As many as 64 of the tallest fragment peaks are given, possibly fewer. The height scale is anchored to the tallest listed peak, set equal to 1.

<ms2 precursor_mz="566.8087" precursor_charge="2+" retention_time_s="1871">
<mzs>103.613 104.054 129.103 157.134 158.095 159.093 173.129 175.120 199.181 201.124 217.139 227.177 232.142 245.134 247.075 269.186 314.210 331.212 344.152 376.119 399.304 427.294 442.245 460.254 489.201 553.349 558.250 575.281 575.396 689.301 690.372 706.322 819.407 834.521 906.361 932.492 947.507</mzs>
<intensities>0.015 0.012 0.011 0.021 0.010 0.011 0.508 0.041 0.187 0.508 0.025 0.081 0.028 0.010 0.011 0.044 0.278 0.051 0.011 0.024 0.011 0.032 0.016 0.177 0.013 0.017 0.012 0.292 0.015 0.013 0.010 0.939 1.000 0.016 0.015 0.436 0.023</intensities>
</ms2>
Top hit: SLIIMDEVGR - likely, 70%; else SLILMDEVGR - unlikely, 30%
Precursor neutral mass: 1131.603 Da
Explained peaks, taking the likeliest candidate: 175.120 [y1+], 232.142 [y2+], 331.212 [y3+], 460.254 [y4+], 575.281 [y5+], 706.322 [y6+], 819.407 [y7+], 932.492 [y8+], 201.124 [b2+], 314.210 [b3+], 427.294 [b4+], 158.095 [y1-NH3+], 442.245 [y4-H2O+], 558.250 [y5-NH3+], 689.301 [y6-NH3+], 173.129 [a2+], 199.181 [internal LI-CO], 217.139 [internal IM-CO], 227.177 [internal LI], 245.134 [internal IM], 247.075 [internal MD], 376.119 [internal MDE], 489.201 [internal IMDE], 104.054 [imm(M)]

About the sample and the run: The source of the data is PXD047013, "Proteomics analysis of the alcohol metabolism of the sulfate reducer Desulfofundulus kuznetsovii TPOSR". The sample was sourced from Desulfofundulus sp. TPOSR. Digestion: trypsin. Acquired on Orbitrap Exploris 480 with HCD.